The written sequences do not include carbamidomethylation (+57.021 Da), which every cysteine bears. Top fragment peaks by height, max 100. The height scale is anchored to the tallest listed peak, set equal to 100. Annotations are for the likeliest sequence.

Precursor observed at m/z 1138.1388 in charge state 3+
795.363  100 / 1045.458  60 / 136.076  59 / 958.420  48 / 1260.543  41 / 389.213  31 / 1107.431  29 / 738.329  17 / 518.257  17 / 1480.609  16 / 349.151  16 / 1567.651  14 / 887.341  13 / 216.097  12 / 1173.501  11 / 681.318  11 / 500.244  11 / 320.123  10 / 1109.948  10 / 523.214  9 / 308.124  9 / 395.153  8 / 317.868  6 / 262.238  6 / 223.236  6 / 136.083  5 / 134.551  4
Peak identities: 136.076 -> immonium Y, 216.097 -> QS internal, 308.124 -> SYG internal, 320.123 -> b3-H2O, 349.151 -> YGQ internal, 389.213 -> y3, 395.153 -> b4, 500.244 -> y4-H2O, 518.257 -> y4, 523.214 -> b5, 681.318 -> y5, 738.329 -> y6, 795.363 -> y7, 887.341 -> b8, 958.420 -> y8, 1045.458 -> y9, 1107.431 -> b10, 1173.501 -> y10, 1260.543 -> y11, 1480.609 -> y13, 1567.651 -> y14
Best match: SSYGQNYSGYSSYGQSQSGYSQSYGGYENQK picked at isotope +1 (confidence 0.90)
Modifications: none | Elemental formula: C146H199N39O57 | Intensity explained: 94% | Taxon: Homo sapiens

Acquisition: Organism(s): Homo sapiens. Fragmentation technique: HCD.